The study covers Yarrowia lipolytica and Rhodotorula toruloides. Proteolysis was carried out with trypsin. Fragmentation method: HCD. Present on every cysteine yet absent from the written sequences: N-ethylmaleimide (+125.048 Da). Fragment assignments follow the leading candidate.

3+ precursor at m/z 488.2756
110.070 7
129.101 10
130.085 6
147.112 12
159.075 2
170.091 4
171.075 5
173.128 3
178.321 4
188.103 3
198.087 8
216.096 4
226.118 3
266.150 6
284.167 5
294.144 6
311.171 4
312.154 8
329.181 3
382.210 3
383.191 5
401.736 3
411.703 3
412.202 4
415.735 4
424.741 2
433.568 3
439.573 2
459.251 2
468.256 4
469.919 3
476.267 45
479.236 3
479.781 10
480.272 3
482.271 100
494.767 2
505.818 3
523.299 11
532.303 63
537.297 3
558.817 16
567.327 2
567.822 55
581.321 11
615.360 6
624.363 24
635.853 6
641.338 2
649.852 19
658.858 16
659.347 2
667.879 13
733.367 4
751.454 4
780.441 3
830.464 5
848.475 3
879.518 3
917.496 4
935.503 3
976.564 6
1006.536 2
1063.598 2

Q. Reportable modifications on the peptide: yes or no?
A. None.

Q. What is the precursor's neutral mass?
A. Using (m/z − 1.00728) × 3, the mass is 1461.805 Da.

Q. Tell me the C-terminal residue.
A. K = lysine.

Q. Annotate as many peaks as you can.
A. y1 +K (147.112); y2 +H (284.167); y6 (751.454); y7 +Q (879.518); y8 +P (976.564); y9 +S (1063.598); y9 2+ (532.303); y10 2+ +A (567.822); y11 2+ +L (624.363); y12 2+ +S (667.879); b2 +QS (216.096); b3 +L (329.181); b12 2+ (658.858); y1-H2O (129.101); y1-NH3 (130.085); y8-H2O 2+ (479.781); y8-NH3 2+ (480.272); y9-H2O 2+ (523.299); y10-H2O 2+ (558.817); y11-H2O 2+ (615.360); b2-H2O (198.087); b3-H2O (311.171); b3-NH3 (312.154); b4-H2O (382.210); b4-NH3 (383.191); b11-H2O 2+ (581.321); b12-H2O 2+ (649.852); a2 (188.103); prec-H2O 3+ (482.271); internal-AS (159.075); internal-PQ (226.118); imm H (110.070)

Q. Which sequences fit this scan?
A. {"QSLASPQTRPLHK": "99%"}

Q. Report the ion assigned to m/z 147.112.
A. The ion at m/z 147.112 is y1, corresponding to the last residue (K), charge 1+.

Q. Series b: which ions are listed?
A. b2, b3 and b12.

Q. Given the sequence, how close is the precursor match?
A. The error is -0.2 ppm relative to the theoretical m/z of 488.2757.

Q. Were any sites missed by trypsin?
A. Count: 0.